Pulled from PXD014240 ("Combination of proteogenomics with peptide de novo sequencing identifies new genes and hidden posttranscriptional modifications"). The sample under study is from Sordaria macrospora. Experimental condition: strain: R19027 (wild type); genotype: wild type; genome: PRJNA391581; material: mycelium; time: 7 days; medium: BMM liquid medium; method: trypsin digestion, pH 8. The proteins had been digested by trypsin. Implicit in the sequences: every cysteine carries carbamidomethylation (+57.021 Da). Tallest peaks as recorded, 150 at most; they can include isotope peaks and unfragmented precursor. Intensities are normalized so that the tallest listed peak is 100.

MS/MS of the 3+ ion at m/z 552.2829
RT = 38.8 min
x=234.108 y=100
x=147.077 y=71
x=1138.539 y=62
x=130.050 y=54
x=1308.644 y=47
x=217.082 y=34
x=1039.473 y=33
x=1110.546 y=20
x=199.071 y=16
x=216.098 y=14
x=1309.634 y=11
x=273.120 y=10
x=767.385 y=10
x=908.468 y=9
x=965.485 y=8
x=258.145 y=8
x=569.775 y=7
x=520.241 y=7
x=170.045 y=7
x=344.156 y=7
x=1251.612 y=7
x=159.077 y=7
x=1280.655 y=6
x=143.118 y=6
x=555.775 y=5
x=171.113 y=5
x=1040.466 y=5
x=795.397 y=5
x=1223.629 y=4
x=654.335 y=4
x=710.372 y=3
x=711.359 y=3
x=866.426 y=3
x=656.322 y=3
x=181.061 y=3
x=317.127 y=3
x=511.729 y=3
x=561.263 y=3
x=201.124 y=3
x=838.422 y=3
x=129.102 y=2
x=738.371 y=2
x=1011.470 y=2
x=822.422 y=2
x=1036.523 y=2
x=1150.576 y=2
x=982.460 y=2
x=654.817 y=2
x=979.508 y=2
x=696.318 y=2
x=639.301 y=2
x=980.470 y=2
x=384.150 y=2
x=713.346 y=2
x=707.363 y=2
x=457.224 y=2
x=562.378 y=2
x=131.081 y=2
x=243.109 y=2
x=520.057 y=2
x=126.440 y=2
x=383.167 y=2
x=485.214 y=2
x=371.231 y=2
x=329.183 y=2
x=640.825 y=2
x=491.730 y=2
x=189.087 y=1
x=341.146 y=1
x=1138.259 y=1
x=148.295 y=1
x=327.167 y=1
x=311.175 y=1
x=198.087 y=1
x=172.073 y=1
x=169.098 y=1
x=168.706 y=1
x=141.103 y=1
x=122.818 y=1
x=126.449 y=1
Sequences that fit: {"TGNAGPRPACGVIGISQ": "99%"}
Mods: only the fixed ones; Formula: C68H115N23O23S; Calculated mass: 1653.8257 Da; Precursor error: +0.7 ppm; Explained intensity: 80%; Cleavages seen: 12 of 16
Ion assignments: 130.050 = y1-17 | 131.081 = a2 | 141.103 = int. PA-28 | 143.118 = int. IG-28 | 147.077 = y1 | 159.077 = b2 | 169.098 = int. PA | 171.113 = int. IG | 172.073 = int. GN | 201.124 = int. IS | 216.098 = y2-18 | 217.082 = y2-17 | 234.108 = y2 | 243.109 = int. GNA | 258.145 = int. GIS | 273.120 = b3 | 317.127 = int. CGV | 329.183 = y3-18 | 344.156 = b4 | 371.231 = int. IGIS | 383.167 = b5-18 | 384.150 = b5-17 | 485.214 = int. PACGV | 491.730 = b10(2+) | 511.729 = b11-17(2+) | 520.241 = b11(2+) | 561.263 = b12-17(2+) | 569.775 = b12(2+) | 639.301 = int. PRPACG | 654.335 = b7 | 822.422 = b9 | 982.460 = b10 | 1039.473 = b11 | 1110.546 = a12 | 1138.539 = b12 | 1223.629 = a13 | 1251.612 = b13 | 1280.655 = a14 | 1308.644 = b14